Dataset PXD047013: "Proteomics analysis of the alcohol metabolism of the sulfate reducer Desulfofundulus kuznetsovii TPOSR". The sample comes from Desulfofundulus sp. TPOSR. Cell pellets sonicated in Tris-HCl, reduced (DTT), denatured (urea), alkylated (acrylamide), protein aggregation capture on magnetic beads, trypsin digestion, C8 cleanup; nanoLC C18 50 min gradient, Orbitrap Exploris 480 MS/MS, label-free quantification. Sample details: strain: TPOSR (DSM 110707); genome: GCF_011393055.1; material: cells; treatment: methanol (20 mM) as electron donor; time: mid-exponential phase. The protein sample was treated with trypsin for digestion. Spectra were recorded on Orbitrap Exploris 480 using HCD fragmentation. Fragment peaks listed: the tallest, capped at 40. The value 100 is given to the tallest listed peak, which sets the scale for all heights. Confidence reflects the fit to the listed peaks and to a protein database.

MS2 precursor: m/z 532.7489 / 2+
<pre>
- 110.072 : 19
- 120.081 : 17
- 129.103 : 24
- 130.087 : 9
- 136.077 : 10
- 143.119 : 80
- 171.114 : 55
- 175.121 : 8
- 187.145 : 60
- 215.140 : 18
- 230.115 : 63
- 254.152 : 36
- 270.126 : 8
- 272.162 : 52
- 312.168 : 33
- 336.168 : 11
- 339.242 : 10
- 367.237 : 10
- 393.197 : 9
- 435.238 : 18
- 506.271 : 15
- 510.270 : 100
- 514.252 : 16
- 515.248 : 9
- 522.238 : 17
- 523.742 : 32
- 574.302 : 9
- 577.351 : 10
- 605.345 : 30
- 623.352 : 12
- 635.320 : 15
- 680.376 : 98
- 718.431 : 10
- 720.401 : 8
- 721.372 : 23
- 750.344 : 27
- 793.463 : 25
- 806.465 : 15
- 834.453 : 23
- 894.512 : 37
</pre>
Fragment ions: 175.12 -> y1; 393.20 -> y3; 522.24 -> y4; 523.74 -> precursor-H2O²⁺; 635.32 -> y5; 750.34 -> y6
Best match: QWDLEMSR
Certainty: probable
Modifications: none; Theoretical neutral mass: 1063.4757 Da; Precursor mass error: +7.1 ppm; Intensity explained: 10%; Bond coverage: 5 of 7; Protein: Phosphomethylpyrimidine synthase (SAMN02745219_03344, A0A1M6M6L5); Protein positions: 367-374; Order not fixed by the main ion series: Q1-W2, M6-S7